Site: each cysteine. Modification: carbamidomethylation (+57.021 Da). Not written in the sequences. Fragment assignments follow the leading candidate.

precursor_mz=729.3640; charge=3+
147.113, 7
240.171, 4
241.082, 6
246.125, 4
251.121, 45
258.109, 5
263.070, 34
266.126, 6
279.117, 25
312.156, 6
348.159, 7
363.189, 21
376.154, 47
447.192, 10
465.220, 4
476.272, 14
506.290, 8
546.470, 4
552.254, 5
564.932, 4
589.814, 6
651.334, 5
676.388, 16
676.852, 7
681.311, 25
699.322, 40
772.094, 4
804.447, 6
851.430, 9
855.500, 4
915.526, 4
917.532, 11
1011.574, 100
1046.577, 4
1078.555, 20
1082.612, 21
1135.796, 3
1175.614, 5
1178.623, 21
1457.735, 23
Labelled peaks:
y1 147.113
b2 266.126
y3 363.189
b4 465.220
y4 476.272
b5 552.254
y6 676.388
b6-H2O 681.311
b6 699.322
y7 804.447
y8 917.532
y9 1046.577
y10 1175.614
What it could be:
  HQQASFPSQEELQTVISEK (confidence 99%)
Molecular formula: C94H148N26O34; Calculated mass: 2185.0651 Da; Precursor error: +2.3 ppm; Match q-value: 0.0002

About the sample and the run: The sample comes from Mus musculus. Enzyme: trypsin. Note that the instrument was Q Exactive HF. The software merged each recognised isotope cluster into one peak at charge 1.